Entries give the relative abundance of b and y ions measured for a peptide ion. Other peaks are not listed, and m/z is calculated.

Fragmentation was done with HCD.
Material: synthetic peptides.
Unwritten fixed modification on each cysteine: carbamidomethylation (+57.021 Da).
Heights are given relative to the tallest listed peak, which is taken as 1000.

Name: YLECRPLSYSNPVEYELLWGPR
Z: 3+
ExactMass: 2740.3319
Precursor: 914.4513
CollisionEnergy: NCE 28
mz: [1708.800, 1579.757, 1472.753, 1383.636, 1358.710, 1269.593, 1261.658, 1233.099, 1182.561, 1168.578, 1162.589, 1088.563, 1033.547, 1019.498, 1000.957, 936.435, 932.466, 905.444, 870.483, 854.904, 790.382, 740.848, 722.329, 692.322, 679.859, 628.357, 591.784, 515.273, 406.197, 329.193, 277.155, 272.172, 175.119]
intensity: [86, 43, 43, 656, 419, 151, 226, 129, 118, 97, 1000, 43, 688, 108, 75, 43, 118, 161, 365, 118, 108, 172, 97, 172, 204, 237, 54, 452, 54, 538, 108, 75, 65]
ann: ["b14", "b13", "y12", "b11", "y11", "b10", "y10", "y20(2+)", "b9", "y19(2+)", "y9", "y18(2+)", "y8", "b8", "b16(2+)", "b15(2+)", "b7", "y15(2+)", "y7", "b14(2+)", "b13(2+)", "b12(2+)", "b5", "b11(2+)", "y11(2+)", "y5", "b9(2+)", "y4", "b3", "y3", "b2", "y2", "y1"]

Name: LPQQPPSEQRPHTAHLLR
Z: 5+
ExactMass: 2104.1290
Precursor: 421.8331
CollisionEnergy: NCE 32
mz: [944.542, 847.490, 819.945, 771.418, 722.892, 710.431, 679.376, 614.855, 609.383, 564.314, 550.825, 546.966, 538.346, 514.615, 482.264, 472.775, 467.261, 453.253, 424.248, 410.239, 401.287, 355.719, 339.203, 305.195, 288.203, 269.677, 211.144, 201.147, 175.119]
intensity: [140, 20, 110, 540, 1000, 150, 240, 340, 190, 50, 60, 240, 360, 510, 280, 70, 420, 80, 20, 110, 280, 70, 130, 50, 150, 220, 110, 10, 300]
ann: ["y8", "y7", "y14(2+)", "y13(2+)", "y12(2+)", "y6", "y11(2+)", "y10(2+)", "y5", "b5", "y9(2+)", "y14(3+)", "y4", "y13(3+)", "y12(3+)", "y8(2+)", "b4", "y11(3+)", "y7(2+)", "y10(3+)", "y3", "y6(2+)", "b3", "y5(2+)", "y2", "y4(2+)", "b2", "y3(2+)", "y1"]

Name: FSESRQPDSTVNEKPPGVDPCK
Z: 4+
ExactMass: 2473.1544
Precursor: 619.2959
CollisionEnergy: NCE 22
mz: [870.417, 869.419, 776.690, 776.369, 764.377, 747.359, 735.342, 720.861, 704.344, 670.337, 620.803, 619.631, 580.614, 474.215, 435.213, 404.196, 235.108]
intensity: [83, 167, 750, 750, 250, 1000, 167, 83, 333, 167, 583, 833, 83, 83, 250, 250, 250]
ann: ["y16(2+)", "y8", "b21(3+)", "y21(3+)", "y14(2+)", "y20(3+)", "b6", "y13(2+)", "y19(3+)", "y12(2+)", "y11(2+)", "b17(3+)", "y16(3+)", "b8(2+)", "y8(2+)", "y3", "b2"]

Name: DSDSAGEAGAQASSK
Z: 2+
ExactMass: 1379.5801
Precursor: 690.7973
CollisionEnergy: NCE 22
mz: [1234.482, 1178.528, 1147.450, 1063.501, 1060.418, 989.381, 976.469, 905.432, 861.322, 848.411, 790.285, 733.263, 719.368, 662.226, 648.331, 633.284, 591.310, 589.768, 533.184, 532.254, 520.273, 488.738, 476.162, 405.125, 392.214, 321.177, 318.093, 234.145, 203.066, 147.113]
intensity: [10, 40, 60, 120, 90, 80, 270, 1000, 80, 180, 50, 270, 610, 270, 590, 20, 100, 90, 110, 60, 120, 20, 290, 180, 150, 170, 100, 110, 70, 30]
ann: ["b14", "y13", "b13", "y12", "b12", "b11", "y11", "y10", "b10", "y9", "b9", "b8", "y8", "b7", "y7", "y14(2+)", "y6", "y13(2+)", "b6", "y12(2+)", "y5", "y11(2+)", "b5", "b4", "y4", "y3", "b3", "y2", "b2", "y1"]

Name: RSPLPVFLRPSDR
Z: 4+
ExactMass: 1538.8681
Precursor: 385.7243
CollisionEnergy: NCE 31
mz: [543.806, 495.280, 474.231, 454.277, 445.746, 372.212, 362.873, 341.193, 315.670, 276.169, 244.140, 175.119, 171.100]
intensity: [1000, 390, 140, 470, 560, 60, 70, 40, 10, 10, 530, 270, 50]
ann: ["y9(2+)", "y8(2+)", "y4", "b4", "y7(2+)", "y6(2+)", "y9(3+)", "b3", "y5(2+)", "b5(2+)", "b2", "y1", "b3(2+)"]

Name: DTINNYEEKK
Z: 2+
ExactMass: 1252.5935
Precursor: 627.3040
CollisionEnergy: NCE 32
mz: [1037.526, 924.442, 810.399, 721.315, 696.356, 569.791, 558.252, 533.293, 519.267, 462.725, 444.209, 404.250, 330.166, 275.208, 217.082, 147.113]
intensity: [280, 1000, 320, 20, 190, 140, 30, 110, 290, 130, 30, 120, 40, 200, 390, 130]
ann: ["y8", "y7", "y6", "b6", "y5", "y9(2+)", "b5", "y4", "y8(2+)", "y7(2+)", "b4", "y3", "b3", "y2", "b2", "y1"]

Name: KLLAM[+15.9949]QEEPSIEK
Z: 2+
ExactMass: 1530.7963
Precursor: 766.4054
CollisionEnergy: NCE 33
mz: [1403.709, 1385.698, 1290.625, 1256.656, 1177.541, 1143.571, 1106.503, 959.468, 831.409, 830.444, 702.367, 701.401, 645.816, 589.274, 573.324, 553.755, 528.773, 480.247, 476.271, 426.307, 389.239, 355.270, 276.155, 242.186, 147.113]
intensity: [90, 100, 240, 110, 260, 200, 160, 640, 200, 130, 220, 50, 40, 70, 1000, 70, 30, 30, 80, 130, 150, 240, 430, 140, 340]
ann: ["y12", "b12", "y11", "b11", "y10", "b10", "y9", "y8", "y7", "b7", "y6", "b6", "y11(2+)", "y10(2+)", "y5", "y9(2+)", "b9(2+)", "b8(2+)", "y4", "b4", "y3", "b3", "y2", "b2", "y1"]

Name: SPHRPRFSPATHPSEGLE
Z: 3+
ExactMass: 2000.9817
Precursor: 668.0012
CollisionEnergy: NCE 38
mz: [1234.644, 871.430, 842.919, 734.881, 686.355, 631.293, 617.826, 567.302, 483.257, 478.252, 366.207, 322.151, 261.145, 185.092, 148.060]
intensity: [30, 90, 60, 30, 1000, 170, 470, 130, 50, 60, 30, 20, 110, 220, 340]
ann: ["b11", "b16(2+)", "b15(2+)", "b13(2+)", "b12(2+)", "y6", "b11(2+)", "b10(2+)", "b8(2+)", "b4", "b6(2+)", "b3", "y2", "b2", "y1"]

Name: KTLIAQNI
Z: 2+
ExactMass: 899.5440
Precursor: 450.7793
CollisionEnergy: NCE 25
mz: [769.457, 655.414, 527.355, 456.318, 445.241, 385.232, 374.203, 343.234, 328.211, 264.181, 246.145, 230.150, 132.102]
intensity: [660, 750, 630, 1000, 270, 140, 100, 220, 190, 50, 710, 90, 670]
ann: ["b7", "b6", "b5", "b4", "y4", "b7(2+)", "y3", "b3", "b6(2+)", "b5(2+)", "y2", "b2", "y1"]

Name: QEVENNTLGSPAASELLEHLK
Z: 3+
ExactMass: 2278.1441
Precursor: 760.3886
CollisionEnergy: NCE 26
mz: [1351.722, 1207.668, 1110.615, 1072.491, 1039.578, 1011.529, 968.541, 961.995, 897.473, 881.509, 840.452, 815.353, 783.430, 752.466, 732.906, 676.364, 647.854, 639.382, 604.338, 526.298, 520.293, 397.256, 357.177, 260.197, 258.108, 147.113]
intensity: [233, 567, 117, 83, 233, 417, 317, 450, 333, 133, 250, 150, 267, 133, 400, 650, 200, 150, 1000, 67, 67, 167, 183, 67, 350, 133]
ann: ["y13", "y11", "y10", "b10", "y9", "y19(2+)", "y8", "y18(2+)", "y17(2+)", "y7", "y16(2+)", "b7", "y15(2+)", "y6", "y14(2+)", "y13(2+)", "y12(2+)", "y5", "y11(2+)", "y4", "y9(2+)", "y3", "b3", "y2", "b2", "y1"]

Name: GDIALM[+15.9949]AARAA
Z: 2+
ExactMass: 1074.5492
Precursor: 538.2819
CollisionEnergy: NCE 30
mz: [915.472, 790.424, 719.387, 617.296, 606.303, 470.261, 459.267, 458.239, 452.258, 395.716, 388.230, 360.197, 357.177, 317.193, 303.655, 286.140, 161.092]
intensity: [70, 810, 890, 70, 1000, 130, 710, 80, 140, 140, 260, 300, 520, 250, 120, 690, 70]
ann: ["b9", "y8", "y7", "b6", "y6", "b5", "y5", "b9(2+)", "y9(2+)", "y8(2+)", "y4", "y7(2+)", "b4", "y3", "y6(2+)", "b3", "y2"]

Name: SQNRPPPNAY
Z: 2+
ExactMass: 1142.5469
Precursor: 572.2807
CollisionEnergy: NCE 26
mz: [962.480, 928.464, 891.443, 814.421, 680.347, 658.320, 583.295, 561.267, 486.242, 481.744, 464.214, 446.225, 389.204, 340.677, 253.118, 216.098, 182.081]
intensity: [210, 240, 380, 60, 50, 750, 80, 90, 1000, 990, 70, 370, 90, 90, 220, 230, 220]
ann: ["b9", "y8", "b8", "y7", "b6", "y6", "b5", "y5", "b4", "b9(2+)", "y4", "b8(2+)", "b7(2+)", "b6(2+)", "y2", "b2", "y1"]

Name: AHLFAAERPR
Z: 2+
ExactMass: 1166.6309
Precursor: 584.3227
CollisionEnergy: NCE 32
mz: [959.542, 896.474, 846.458, 740.373, 699.390, 628.353, 611.330, 548.804, 540.293, 480.275, 469.256, 428.273, 322.187, 272.172, 209.103, 175.119]
intensity: [350, 70, 370, 60, 200, 80, 90, 260, 140, 140, 50, 130, 520, 150, 1000, 110]
ann: ["y8", "b8", "y7", "b7", "y6", "y5", "b6", "y9(2+)", "b5", "y8(2+)", "b4", "y3", "b3", "y2", "b2", "y1"]